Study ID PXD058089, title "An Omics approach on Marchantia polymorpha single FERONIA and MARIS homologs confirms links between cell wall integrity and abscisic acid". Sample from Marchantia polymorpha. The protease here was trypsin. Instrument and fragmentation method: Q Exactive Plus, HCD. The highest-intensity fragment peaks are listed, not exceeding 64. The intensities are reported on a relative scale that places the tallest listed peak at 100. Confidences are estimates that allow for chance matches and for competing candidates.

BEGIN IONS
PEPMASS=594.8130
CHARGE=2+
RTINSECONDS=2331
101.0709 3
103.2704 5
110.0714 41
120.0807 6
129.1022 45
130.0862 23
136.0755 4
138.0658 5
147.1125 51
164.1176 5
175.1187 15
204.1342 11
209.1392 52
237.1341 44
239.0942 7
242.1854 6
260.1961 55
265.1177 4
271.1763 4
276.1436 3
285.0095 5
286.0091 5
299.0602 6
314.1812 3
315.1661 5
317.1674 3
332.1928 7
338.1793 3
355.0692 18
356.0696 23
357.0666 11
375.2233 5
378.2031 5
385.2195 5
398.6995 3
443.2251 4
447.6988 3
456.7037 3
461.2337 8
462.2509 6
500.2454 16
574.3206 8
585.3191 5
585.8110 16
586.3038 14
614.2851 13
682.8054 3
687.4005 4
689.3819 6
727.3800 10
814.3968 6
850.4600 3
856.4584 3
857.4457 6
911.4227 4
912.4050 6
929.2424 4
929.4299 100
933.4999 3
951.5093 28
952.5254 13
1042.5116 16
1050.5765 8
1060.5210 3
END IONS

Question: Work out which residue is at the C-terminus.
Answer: K, that is, lysine.

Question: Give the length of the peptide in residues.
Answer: 10 residues in total.

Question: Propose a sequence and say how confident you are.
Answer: RVEDNLSDLK (99%)

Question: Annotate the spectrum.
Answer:
- b8+, 929.4299
- y2+, 260.1961
- y1+, 147.1125
- y1-H2O+, 129.1022
- y1-NH3+, 130.0862
- b4+, 500.2454
- b9+, 1042.5116
- parent-H2O++, 585.8110
- parent-NH3++, 586.3038
- b5+, 614.2851
- b6+, 727.3800
- y2-H2O+, 242.1854
- b7+, 814.3968
- y6+, 689.3819
- b8-NH3+, 912.4050
- y4+, 462.2509
- b3+, 385.2195
- y3+, 375.2233
- int NLS, 315.1661
- b8-H2O+, 911.4227
- b7-H2O++, 398.6995
- b8-NH3++, 456.7037